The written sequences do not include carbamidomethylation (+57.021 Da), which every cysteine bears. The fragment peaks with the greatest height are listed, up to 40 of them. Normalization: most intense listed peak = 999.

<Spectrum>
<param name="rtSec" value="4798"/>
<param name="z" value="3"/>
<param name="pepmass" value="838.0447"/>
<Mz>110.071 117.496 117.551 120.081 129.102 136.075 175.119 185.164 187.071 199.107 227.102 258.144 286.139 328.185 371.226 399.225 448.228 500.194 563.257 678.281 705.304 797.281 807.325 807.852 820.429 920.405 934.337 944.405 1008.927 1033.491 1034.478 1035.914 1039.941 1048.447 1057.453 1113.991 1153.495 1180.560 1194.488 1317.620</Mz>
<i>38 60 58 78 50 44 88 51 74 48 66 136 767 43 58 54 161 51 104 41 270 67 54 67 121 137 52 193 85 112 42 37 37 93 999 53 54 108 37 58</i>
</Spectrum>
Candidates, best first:
- ADVLPEGTDCHHFILEDDWSR, very high, 99%
PTMs: only the fixed ones
Chemical formula: C109H158N30O37S
Theoretical neutral mass: 2511.1125 Da
Bonds covered: 15 of 20
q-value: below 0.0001
Source protein: prolycopene isomerase (Mp_5g24430, A0AAF6BLT6)
Position in protein: 417-437
Organism: Marchantia polymorpha
Measured neutral mass: 2511.112 Da
Marked peaks: y1 175.119, y3 448.228, y4 563.257, y5 678.281, y6 807.325, y7 920.405, y8 1033.491, y9 1180.560, y10 1317.620, y12++ 807.852, y15++ 944.405, y16++ 1008.927, y17++ 1057.453, y18++ 1113.991, b2 187.071, b3 286.139, b4 399.225, y17-H2O++ 1048.447, a3 258.144, a4 371.226, int(PE-CO) 199.107, int(PE) 227.102, int(DVL) 328.185, int(PEGTD) 500.194, imm. H 110.071, imm. F 120.081

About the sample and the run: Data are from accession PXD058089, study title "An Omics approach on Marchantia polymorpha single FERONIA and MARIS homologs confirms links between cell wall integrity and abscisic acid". The sample material stems from Marchantia polymorpha. The peptides come from proteins digested with trypsin. Fragment spectra were generated by HCD and measured on Q Exactive Plus.